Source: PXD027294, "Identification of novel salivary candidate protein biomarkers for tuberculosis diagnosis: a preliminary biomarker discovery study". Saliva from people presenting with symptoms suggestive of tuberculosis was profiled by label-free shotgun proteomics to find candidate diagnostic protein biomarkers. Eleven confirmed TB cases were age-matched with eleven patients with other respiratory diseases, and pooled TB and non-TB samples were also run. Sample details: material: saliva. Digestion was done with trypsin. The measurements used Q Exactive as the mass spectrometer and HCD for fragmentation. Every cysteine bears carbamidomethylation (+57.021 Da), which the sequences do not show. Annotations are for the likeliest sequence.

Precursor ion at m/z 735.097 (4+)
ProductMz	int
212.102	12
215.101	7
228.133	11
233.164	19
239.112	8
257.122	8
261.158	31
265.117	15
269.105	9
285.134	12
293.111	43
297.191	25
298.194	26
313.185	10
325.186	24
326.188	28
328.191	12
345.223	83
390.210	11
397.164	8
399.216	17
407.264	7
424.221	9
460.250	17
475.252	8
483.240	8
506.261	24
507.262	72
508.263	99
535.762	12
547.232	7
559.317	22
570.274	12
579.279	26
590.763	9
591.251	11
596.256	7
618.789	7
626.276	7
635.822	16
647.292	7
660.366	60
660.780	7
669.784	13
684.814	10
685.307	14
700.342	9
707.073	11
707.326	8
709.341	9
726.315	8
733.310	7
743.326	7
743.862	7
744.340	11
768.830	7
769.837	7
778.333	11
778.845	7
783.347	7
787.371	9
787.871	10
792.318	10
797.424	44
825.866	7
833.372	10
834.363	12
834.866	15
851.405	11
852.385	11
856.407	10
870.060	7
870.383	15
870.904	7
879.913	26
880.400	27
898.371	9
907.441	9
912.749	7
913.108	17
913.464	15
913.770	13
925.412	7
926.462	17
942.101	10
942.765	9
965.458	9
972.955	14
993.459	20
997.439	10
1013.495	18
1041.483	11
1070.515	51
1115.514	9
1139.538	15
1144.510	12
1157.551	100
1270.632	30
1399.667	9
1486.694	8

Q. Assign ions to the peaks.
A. {"int(VD)": 215.101, "int(HT)": 239.112, "int(QQ)": 257.122, "int(MH)": 269.105, "int(HF)": 285.134, "b3": 313.185, "y3-NH3": 328.191, "y3": 345.223, "y7-H2O²⁺": 390.210, "int(QMH)": 397.164, "y7²⁺": 399.216, "y12³⁺": 424.221, "y4": 460.250, "y10²⁺": 535.762, "y5": 559.317, "y11-H2O²⁺": 570.274, "y11²⁺": 579.279, "b10²⁺": 618.789, "y12²⁺": 635.822, "b11²⁺": 647.292, "y6": 660.366, "y13²⁺": 700.342, "b6": 709.341, "y14²⁺": 743.862, "b14²⁺": 769.837, "y15²⁺": 787.371, "y15²⁺ iso1": 787.871, "y7": 797.424, "b15-NH3²⁺": 825.866, "b15²⁺": 834.363, "b15²⁺ iso1": 834.866, "y17²⁺": 851.405, "b7": 856.407, "y18-H2O²⁺": 870.904, "y18²⁺": 879.913, "b17-H2O²⁺": 925.412, "y8": 926.462, "y26³⁺": 942.101, "y19²⁺": 972.955, "b8": 993.459, "b19-H2O²⁺": 997.439, "y9": 1013.495, "y20²⁺": 1041.483, "y10": 1070.515, "y11-H2O": 1139.538, "y11": 1157.551, "y12": 1270.632, "y13": 1399.667, "y14": 1486.694}

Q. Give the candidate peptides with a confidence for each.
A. IAQQMHFHWGGASSEISGSEHTVDGIR (prob. 0.99)